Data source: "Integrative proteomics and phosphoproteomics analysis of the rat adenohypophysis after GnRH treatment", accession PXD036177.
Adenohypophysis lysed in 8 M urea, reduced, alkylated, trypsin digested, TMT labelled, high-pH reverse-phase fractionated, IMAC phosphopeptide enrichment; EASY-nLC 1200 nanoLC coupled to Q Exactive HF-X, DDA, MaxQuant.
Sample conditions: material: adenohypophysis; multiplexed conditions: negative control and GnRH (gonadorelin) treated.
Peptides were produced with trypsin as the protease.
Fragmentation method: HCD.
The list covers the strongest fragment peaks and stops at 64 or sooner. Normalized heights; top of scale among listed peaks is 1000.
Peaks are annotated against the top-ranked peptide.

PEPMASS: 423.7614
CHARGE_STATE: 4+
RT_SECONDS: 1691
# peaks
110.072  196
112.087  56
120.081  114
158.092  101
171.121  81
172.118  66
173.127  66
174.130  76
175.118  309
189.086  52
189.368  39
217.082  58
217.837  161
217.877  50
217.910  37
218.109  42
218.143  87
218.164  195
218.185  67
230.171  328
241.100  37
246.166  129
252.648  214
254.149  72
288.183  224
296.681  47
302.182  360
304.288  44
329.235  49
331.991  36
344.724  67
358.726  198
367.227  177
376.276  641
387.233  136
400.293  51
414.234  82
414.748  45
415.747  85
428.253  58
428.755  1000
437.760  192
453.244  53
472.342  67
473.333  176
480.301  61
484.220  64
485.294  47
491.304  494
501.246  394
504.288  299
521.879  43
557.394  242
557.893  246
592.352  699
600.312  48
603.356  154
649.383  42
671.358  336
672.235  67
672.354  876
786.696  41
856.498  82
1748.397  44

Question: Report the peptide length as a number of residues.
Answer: The peptide is 11 residues long.

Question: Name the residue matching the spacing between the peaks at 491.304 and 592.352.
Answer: Observed 101.048, residue mass 101.048, matched to threonine (T).

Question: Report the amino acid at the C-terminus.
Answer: Lysine, symbol K.

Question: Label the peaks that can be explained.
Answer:
Imm-H: 110.072
int TD-CO: 189.086
int TD: 217.082
intact tag: 230.171
b2²⁺: 252.648
y3²⁺: 296.681
b3²⁺: 302.182
b4²⁺: 358.726
b1: 367.227
y1: 376.276
b5²⁺: 387.233
b6-H2O²⁺: 428.755
b6²⁺: 437.760
b7-H2O²⁺: 485.294
y2: 491.304
b2: 504.288
y3: 592.352
b3: 603.356
b6-H2O: 856.498

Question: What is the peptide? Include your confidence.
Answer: [TMT6plex]-HHVLGTIITDK[TMT6plex]
Estimated confidence: 0.99

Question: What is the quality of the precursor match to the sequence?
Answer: Theory gives m/z 423.7607; the error is then +1.7 ppm.

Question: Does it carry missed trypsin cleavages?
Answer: Missed sites: 0.

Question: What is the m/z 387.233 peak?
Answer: Peak m/z 387.233 -> b5²⁺: the first 5 residues (HHVLG), charge 2+.